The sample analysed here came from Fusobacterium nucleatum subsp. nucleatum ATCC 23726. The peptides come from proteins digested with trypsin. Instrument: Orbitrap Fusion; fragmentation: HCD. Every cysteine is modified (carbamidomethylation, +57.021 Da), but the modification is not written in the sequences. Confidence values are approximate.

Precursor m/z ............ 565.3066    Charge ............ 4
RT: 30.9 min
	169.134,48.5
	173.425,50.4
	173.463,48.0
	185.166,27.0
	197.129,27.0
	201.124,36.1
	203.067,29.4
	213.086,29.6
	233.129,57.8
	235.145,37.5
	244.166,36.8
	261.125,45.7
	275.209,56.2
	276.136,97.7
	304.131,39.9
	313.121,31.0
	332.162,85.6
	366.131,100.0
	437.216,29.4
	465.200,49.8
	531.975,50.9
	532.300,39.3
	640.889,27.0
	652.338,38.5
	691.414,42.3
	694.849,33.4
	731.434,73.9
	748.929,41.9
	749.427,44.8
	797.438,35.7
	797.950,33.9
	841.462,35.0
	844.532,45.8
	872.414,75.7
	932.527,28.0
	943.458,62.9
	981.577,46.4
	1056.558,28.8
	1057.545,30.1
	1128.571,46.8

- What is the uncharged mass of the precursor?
  It is 2257.197 Da, since (m/z − 1.00728) × 4 gives that value.

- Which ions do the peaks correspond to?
  366.131 = b3, 731.434 = y7, 275.209 = y2, 531.975 = y15^3, 465.200 = b4, 981.577 = y9, 844.532 = y8, 749.427 = y14^2 13C, 691.414 = y13^2, 748.929 = y14^2, 203.067 = b2, 1056.558 = b20^2, 640.889 = y12^2

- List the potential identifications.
  1. SDYVISPDTSIVHIASALNKK (near certain)

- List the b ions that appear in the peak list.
  b2, b3, b4 and b20.